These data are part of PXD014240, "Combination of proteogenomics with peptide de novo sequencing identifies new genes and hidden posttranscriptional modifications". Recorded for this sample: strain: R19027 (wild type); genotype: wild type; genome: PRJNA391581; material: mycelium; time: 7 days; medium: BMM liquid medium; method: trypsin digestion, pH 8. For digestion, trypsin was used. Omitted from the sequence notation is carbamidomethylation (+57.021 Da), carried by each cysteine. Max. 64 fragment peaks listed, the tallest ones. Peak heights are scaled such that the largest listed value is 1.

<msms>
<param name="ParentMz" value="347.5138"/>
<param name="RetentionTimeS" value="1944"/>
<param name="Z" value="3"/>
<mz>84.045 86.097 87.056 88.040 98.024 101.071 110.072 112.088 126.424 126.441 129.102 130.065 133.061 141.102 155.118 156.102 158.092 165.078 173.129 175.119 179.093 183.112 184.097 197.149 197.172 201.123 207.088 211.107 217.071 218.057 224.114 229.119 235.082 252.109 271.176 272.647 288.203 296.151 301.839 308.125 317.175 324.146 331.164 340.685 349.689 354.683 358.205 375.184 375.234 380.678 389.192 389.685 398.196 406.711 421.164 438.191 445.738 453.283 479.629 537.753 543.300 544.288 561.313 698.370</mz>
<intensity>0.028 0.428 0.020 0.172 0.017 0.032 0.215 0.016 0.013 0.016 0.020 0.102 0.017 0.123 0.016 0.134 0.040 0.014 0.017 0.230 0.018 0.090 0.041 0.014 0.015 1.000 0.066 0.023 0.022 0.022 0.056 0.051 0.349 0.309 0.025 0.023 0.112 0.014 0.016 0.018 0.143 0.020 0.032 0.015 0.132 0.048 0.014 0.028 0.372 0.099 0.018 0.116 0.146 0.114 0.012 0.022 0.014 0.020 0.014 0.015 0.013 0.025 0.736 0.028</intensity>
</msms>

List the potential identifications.
- DINHWSLR (confidence 0.99)

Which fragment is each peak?
175.119 → y1 +R
288.203 → y2 +L
375.234 → y3 +S
561.313 → y4 +W
698.370 → y5 +H
349.689 → y5^2+
406.711 → y6^2+ +N
229.119 → b2 +DI
158.092 → y1-NH3
271.176 → y2-NH3
358.205 → y3-NH3
543.300 → y4-H2O
544.288 → y4-NH3
272.647 → y4-NH3^2+
340.685 → y5-H2O^2+
398.196 → y6-NH3^2+
211.107 → b2-H2O
88.040 → a1
201.123 → a2
224.114 → int NH-CO
252.109 → int NH
296.151 → int HW-CO
324.146 → int HW
438.191 → int NHW
86.097 → immonium L/I
87.056 → immonium N
110.072 → immonium H
112.088 → immonium R-NH3

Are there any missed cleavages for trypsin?
Missed cleavages: none.

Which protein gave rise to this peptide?
DUF7907 domain-containing protein (SMACR_09233, A0A8S8ZDT7), residues 58 to 65.

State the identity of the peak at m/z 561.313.
At m/z 561.313: y4, corresponding to the last 4 residues (WSLR), charge 1+.